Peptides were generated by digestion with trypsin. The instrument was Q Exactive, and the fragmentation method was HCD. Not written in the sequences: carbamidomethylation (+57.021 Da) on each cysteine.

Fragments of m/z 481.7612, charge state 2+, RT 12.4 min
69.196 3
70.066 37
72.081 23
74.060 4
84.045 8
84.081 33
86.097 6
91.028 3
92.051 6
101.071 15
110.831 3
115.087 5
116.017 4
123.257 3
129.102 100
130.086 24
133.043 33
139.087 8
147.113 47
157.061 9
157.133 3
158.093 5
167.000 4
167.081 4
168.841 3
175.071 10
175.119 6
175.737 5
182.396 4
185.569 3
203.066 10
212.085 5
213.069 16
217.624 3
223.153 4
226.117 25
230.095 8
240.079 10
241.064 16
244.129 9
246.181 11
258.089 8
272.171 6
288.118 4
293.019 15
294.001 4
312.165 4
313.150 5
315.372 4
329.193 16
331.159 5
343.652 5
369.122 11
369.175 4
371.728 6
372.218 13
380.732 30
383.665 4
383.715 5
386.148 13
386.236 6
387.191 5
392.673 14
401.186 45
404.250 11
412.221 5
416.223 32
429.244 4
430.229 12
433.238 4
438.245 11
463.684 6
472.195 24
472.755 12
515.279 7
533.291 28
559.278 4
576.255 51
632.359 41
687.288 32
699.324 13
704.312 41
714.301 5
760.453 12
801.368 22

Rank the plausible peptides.
SDKVEGTVK
ID confidence: 99%
Next best: nothing close

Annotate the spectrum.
[(129.10, "y1-H2O"), (147.11, "y1"), (632.36, "y6"), (84.08, "immonium K-NH3"), (380.73, "y7(2+)"), (533.29, "y5"), (130.09, "y1-NH3"), (72.08, "immonium V"), (699.32, "b7-H2O"), (372.22, "y7-NH3(2+)"), (472.76, "parent-H2O(2+)"), (430.23, "b4"), (760.45, "y7"), (246.18, "y2"), (438.25, "y8(2+)"), (404.25, "y4"), (175.07, "a2"), (203.07, "b2"), (84.05, "immonium E-H2O"), (515.28, "y5-H2O"), (371.73, "y7-H2O(2+)"), (386.24, "y4-H2O"), (412.22, "b4-H2O"), (313.15, "b3-H2O"), (331.16, "b3"), (429.24, "y8-H2O(2+)"), (74.06, "immonium T"), (288.12, "EGT internal")]

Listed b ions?
b2, b3 and b4.

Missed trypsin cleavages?
After K3; 1 in total.

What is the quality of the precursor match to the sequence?
Since the calculated m/z is 481.7613, the error works out to -0.2 ppm.